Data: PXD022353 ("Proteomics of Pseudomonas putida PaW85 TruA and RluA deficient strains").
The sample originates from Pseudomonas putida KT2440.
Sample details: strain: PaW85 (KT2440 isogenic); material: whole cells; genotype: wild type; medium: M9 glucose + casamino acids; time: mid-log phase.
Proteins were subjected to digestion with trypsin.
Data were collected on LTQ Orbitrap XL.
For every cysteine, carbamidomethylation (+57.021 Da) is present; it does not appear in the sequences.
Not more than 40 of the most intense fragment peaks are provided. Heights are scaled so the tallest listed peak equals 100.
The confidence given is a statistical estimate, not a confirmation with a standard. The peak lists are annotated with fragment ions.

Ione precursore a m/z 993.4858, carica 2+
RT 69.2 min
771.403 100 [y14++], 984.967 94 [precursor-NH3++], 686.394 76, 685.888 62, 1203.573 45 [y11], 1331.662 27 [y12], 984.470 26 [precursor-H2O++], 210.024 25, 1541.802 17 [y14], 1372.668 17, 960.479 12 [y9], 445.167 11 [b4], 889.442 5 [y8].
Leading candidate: NTNDPIKNEASNGLQNTR - 90%
Mods: none; Cleavages seen: 5 of 17; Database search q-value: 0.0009; From protein: Peptidyl-prolyl cis-trans isomerase (ppiA, Q88EC5); Protein positions: 88-105; Organism: Pseudomonas putida; Neutral mass: 1984.957 Da; Residues whose order the peaks leave open: N1-D4, P5-I6, N8-E9, S11-R18